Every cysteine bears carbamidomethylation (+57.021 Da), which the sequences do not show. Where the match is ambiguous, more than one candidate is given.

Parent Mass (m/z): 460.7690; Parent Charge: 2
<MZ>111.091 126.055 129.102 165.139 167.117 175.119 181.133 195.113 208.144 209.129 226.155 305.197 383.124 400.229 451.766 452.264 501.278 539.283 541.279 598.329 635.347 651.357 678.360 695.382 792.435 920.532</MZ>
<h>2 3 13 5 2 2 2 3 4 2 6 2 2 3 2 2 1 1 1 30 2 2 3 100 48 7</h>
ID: KPPPTPQR, probability 99%
Error: -0.5 ppm
Intensity explained: 87%
Measured neutral mass: 919.523 Da
Ion assignments: y1 175.119, y3 400.229, y4 501.278, y5 598.329, y6 695.382, y7 792.435, b2 226.155, y6-NH3 678.360, b2-H2O 208.144, b2-NH3 209.129, b3-H2O 305.197, prec-H2O++ 451.766, prec 920.532, internal PP-CO 167.117, internal PP 195.113, prec-H2O++ iso1 452.264

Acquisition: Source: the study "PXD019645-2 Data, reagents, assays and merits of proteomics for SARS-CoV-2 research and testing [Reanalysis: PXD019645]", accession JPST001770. Proteolytic enzyme: trypsin. Data acquired on Orbitrap Fusion Lumos.